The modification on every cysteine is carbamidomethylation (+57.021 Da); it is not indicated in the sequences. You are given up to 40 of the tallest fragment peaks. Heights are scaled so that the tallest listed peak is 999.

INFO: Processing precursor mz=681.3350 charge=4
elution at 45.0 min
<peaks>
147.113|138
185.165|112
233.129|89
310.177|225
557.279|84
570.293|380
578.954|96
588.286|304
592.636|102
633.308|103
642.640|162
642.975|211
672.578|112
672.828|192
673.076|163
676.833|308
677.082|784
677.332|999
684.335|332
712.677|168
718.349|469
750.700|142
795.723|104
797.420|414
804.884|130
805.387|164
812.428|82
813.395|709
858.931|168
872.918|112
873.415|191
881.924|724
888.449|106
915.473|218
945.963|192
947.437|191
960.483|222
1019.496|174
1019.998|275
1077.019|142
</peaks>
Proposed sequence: QARNSQFDFLRFDHYLNPYYK (high, 99%)
Modifications: none
Explained intensity: 84%
Bond coverage: 12 of 20
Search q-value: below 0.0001
Residues the ladder does not order: Q1-S5, F9-D13
Interpreted peaks:
<peaks>
147.113|138 [y1]
185.165|112 [unassigned]
233.129|89 [unassigned]
310.177|225 [y2]
557.279|84 [b5]
570.293|380 [y4]
578.954|96 [unassigned]
588.286|304 [b14^3]
592.636|102 [y13^3]
633.308|103 [unassigned]
642.640|162 [b15^3]
642.975|211 [b15^3+i]
672.578|112 [unassigned]
672.828|192 [unassigned]
673.076|163 [unassigned]
676.833|308 [prec-H2O^4]
677.082|784 [prec-NH3^4]
677.332|999 [prec-NH3^4+i]
684.335|332 [y5]
712.677|168 [unassigned]
718.349|469 [b17^3]
750.700|142 [b18^3]
795.723|104 [unassigned]
797.420|414 [y6]
804.884|130 [b13-NH3^2]
805.387|164 [b13-NH3^2+i]
812.428|82 [unassigned]
813.395|709 [b13^2]
858.931|168 [unassigned]
872.918|112 [b14-H2O^2]
873.415|191 [b14-NH3^2]
881.924|724 [b14^2]
888.449|106 [y13^2]
915.473|218 [unassigned]
945.963|192 [y14^2]
947.437|191 [b8]
960.483|222 [y7]
1019.496|174 [y15^2]
1019.998|275 [b16^2]
1077.019|142 [b17^2]
</peaks>

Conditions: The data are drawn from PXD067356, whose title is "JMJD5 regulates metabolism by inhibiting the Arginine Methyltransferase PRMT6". Species listed for the study: Homo sapiens and Mus musculus. The sample: genotype: JMJD5 wild type. The protein sample was treated with trypsin for digestion. The instrument in this experiment was Orbitrap Fusion Lumos; ions were fragmented by HCD.